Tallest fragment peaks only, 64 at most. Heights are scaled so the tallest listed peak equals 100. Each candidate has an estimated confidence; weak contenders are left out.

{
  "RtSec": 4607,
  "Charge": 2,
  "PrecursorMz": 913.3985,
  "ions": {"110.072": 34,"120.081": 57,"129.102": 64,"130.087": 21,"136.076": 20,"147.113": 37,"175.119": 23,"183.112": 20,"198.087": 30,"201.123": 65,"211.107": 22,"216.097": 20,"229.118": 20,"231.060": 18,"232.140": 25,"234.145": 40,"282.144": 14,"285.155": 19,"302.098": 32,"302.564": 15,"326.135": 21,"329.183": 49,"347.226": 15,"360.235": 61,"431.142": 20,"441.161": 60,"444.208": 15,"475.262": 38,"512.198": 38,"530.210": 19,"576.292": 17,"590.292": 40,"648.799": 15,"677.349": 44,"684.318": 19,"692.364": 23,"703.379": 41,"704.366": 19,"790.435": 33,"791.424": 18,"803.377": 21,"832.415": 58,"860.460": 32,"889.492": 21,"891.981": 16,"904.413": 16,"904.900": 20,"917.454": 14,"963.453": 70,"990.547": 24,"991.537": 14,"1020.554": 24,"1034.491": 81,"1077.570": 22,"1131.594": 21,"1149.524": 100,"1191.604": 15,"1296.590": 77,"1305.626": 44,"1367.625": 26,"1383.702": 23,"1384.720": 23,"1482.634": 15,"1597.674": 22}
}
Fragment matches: 175.119 y1+ +R; 232.140 y2+ +G; 360.235 y3+ +K; 475.262 y4+ +D; 590.292 y5+ +D; 703.379 y6+ +I; 832.415 y7+ +E; 963.453 y8+ +M; 1034.491 y9+ +A; 1149.524 y10+ +D; 1296.590 y11+ +F; 648.799 y11++; 1367.625 y12+ +A; 684.318 y12++; 1482.634 y13+ +D; 1597.674 y14+ +D; 229.118 b2+ +EV; 530.210 b5+ +DDA; 211.107 b2-H2O+; 326.135 b3-H2O+; 441.161 b4-H2O+; 512.198 b5-H2O+; 201.123 a2+; 231.060 internal-DD; 302.098 internal-DDA; 120.081 imm(F)
Candidates:
* EVDDAFDAMEIDDKGR (99%)
PTMs: none
Theoretical neutral mass: 1824.7836 Da
Error: -0.6 ppm
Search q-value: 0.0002
Protein: EF-hand domain-containing protein (GEV33_003189, A0A8J6HQ82)
Position in protein: 285-300
Order not fixed by the main ion series: E1-V2

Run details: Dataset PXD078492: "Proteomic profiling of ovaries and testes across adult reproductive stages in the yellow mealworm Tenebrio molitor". The sample was sourced from Tenebrio molitor. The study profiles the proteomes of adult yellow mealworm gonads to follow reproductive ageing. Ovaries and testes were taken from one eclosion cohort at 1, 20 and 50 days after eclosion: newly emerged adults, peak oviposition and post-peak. Sample conditions: material: ovary; time: 1 days post-eclosion. Digestion enzyme: trypsin. MS instrument: Q Exactive HF | fragmentation: HCD.